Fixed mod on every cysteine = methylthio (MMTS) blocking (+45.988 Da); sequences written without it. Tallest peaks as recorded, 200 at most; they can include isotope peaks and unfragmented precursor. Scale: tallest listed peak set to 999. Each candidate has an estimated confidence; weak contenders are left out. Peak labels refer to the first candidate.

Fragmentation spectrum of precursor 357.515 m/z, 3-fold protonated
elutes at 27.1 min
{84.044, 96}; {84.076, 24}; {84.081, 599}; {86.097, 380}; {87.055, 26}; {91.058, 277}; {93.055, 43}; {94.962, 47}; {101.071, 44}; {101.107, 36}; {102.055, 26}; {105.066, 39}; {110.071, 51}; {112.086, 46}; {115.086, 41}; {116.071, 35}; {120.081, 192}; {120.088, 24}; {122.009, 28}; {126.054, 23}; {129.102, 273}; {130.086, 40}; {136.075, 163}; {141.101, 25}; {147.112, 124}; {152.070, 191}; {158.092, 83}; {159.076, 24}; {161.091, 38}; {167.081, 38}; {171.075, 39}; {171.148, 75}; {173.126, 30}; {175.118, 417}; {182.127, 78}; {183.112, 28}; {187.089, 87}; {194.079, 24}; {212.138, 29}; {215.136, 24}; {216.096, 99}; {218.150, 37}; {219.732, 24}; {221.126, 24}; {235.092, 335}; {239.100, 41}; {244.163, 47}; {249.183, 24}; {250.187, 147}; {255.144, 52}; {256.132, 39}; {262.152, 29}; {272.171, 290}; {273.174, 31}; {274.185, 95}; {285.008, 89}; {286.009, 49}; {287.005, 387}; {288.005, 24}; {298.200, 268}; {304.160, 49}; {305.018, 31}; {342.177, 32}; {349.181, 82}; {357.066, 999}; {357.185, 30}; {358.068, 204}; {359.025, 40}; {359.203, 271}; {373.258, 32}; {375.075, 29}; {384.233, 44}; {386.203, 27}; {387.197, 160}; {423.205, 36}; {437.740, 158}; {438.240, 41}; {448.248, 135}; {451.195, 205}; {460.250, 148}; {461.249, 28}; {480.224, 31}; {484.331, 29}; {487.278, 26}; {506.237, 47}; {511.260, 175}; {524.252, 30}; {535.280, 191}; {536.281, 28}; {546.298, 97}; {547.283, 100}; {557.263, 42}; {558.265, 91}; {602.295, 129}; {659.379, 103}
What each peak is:
  175.118 y1
  272.171 y2
  359.203 y3
  460.250 y4
  547.283 y5
  423.205 b3
  524.252 b4
  158.092 y1-NH3
  255.144 y2-NH3
  342.177 y3-NH3
  212.138 b2-CH4SO
  506.237 b4-H2O
  101.107 a1
  84.081 immonium K-NH3
  112.086 immonium R-NH3
  120.081 immonium F
  273.174 y2 isotope
  461.249 y4 isotope
Top candidate: KM(+15.99)FTSTSPR (very high)
Mods: oxidation on M2
Calculated monoisotopic mass: 1069.5226 Da
Explained intensity: 25%
Bonds covered: 6 of 8
Source protein: Dicarboxylic amino acid permease (DIP5, P53388)
Species: Saccharomyces cerevisiae
Observed mass: 1069.523 Da

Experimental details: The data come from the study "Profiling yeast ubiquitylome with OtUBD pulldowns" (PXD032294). The sample comes from Saccharomyces cerevisiae. Recorded for this sample: material: whole cell lysate, affinity pulldown eluate; medium: YPD; time: mid-exponential phase. The protease used was trypsin. Instrument = Q Exactive.